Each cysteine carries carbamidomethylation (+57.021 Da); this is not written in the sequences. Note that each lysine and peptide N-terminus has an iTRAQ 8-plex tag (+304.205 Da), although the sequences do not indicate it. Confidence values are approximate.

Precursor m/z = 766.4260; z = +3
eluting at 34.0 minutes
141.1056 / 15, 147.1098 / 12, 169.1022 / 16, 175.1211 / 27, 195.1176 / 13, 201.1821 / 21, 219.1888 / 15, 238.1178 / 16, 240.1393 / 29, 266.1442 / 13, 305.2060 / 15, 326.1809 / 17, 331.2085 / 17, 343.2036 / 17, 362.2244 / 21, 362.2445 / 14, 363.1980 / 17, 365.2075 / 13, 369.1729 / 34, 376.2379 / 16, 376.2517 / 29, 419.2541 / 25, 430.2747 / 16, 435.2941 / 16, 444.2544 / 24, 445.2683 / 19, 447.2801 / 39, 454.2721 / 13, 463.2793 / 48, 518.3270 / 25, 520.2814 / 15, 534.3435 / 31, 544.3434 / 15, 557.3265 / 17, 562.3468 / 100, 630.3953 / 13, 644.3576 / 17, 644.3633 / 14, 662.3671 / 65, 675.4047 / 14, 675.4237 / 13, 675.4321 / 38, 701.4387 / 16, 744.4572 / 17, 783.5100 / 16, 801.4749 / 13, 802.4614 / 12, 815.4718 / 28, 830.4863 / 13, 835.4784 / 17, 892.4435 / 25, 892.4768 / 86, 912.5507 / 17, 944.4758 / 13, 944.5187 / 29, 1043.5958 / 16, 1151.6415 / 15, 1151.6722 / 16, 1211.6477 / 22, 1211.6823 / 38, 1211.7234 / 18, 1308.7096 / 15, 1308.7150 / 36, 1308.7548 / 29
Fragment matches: 175.12 (y1+ +R), 331.21 (y3+ +GV), 430.27 (y4+ +V), 630.40 (y6+ +SL), 701.44 (y7+ +A), 815.47 (y8+ +N), 944.52 (y9+ +E), 1043.60 (y10+ +V), 1211.68 (y12+ +PA), 1308.72 (y13+ +P), 463.28 (b2+ +GT), 562.35 (b3+ +V), 675.43 (b4+ +L), 835.48 (b5+ +C), 892.48 (b6+ +G), 445.27 (b2-H2O+), 544.34 (b3-H2O+), 435.29 (a2+)
Proposed sequence: GTVLCGPPPAVENASLVGVR
Posterior probability: 99%
Molecular formula: C93[13C]7H169N28[15N]O30S
Mass error: +2.0 ppm
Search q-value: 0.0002
Species: Rattus norvegicus
Probably mixed in: AAASGPASASAPAAEILLTPAR (3+, m/z 766.43): 444.25 (y4+), 518.33 (b3+), 783.51 (y7+), 912.55 (y8+), 1151.67 (y11+)

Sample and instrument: Organism(s): Rattus norvegicus. Whole brains (3 pooled per tube) lysed in SDS buffer, reduced, alkylated, trypsin digested, iTRAQ 8-plex labelled, high-pH reversed-phase fractionated into 12 fractions, nano-LC C18 with data-dependent acquisition on a TripleTOF 5600. The sample: strain: Sprague-Dawley; material: whole brain tissue; time: 24 h after surgery; mixed groups: cecal ligation and puncture sepsis and sham surgery. Peptides were generated by digestion with trypsin. The instrument in this experiment was TripleTOF 5600.